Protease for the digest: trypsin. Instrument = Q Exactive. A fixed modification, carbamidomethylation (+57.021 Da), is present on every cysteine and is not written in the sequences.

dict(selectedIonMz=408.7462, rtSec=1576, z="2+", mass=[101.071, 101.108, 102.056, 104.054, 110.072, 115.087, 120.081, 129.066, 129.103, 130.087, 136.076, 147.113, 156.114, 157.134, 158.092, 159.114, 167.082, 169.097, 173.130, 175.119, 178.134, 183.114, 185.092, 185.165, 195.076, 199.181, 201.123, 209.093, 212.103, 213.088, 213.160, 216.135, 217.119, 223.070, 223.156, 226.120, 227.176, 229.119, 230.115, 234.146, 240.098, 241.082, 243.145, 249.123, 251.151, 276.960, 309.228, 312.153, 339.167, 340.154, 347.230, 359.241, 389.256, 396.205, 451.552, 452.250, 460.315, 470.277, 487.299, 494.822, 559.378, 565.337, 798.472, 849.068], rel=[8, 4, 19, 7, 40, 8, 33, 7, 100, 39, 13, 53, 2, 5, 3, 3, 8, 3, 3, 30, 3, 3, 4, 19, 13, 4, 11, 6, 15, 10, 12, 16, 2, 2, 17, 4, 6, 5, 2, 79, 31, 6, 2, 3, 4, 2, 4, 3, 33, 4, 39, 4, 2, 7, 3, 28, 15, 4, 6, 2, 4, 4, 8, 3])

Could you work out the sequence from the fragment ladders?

The precursor at m/z 408.7462 with charge 2+ has a neutral mass of 815.478 Da.

y series from the C-terminal end, starting value H2O + H+ (19.018):
y1 147.113: +128.095 = K
y2 234.146: +87.033 = S
y3 347.230: +113.084 = L/I
y4 460.315: +113.085 = L/I
y5 559.378: +99.063 = V
The last y ion falls 257.11 short of MH+, which corresponds to tentatively A + W, or E + Q, order unknown

What the steps support is <gap 257.11>VLLSK; they leave the rest open. Leu and Ile weigh the same, so both are written L.

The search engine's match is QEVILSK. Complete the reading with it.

- QE: calculated 257.101, observed 257.11
Calculated mass 815.475 Da; observed 815.478 Da.

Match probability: 0.99
What each peak is: a1 = 101.071 | imm K = 101.108 | imm E = 102.056 | y1-H2O = 129.103 | y1-NH3 = 130.087 | y1 = 147.113 | LS-CO internal = 173.130 | LS-H2O internal = 183.114 | VI-CO internal = 185.165 | IL-CO internal = 199.181 | LS internal = 201.123 | VI internal = 213.160 | y2-H2O = 216.135 | y2-NH3 = 217.119 | IL internal = 227.176 | EV internal = 229.119 | a2 = 230.115 | y2 = 234.146 | b2-H2O = 240.098 | b2-NH3 = 241.082 | b3-H2O = 339.167 | b3-NH3 = 340.154 | y3 = 347.230 | b4-H2O = 452.250 | y4 = 460.315 | y5 = 559.378 | b5-H2O = 565.337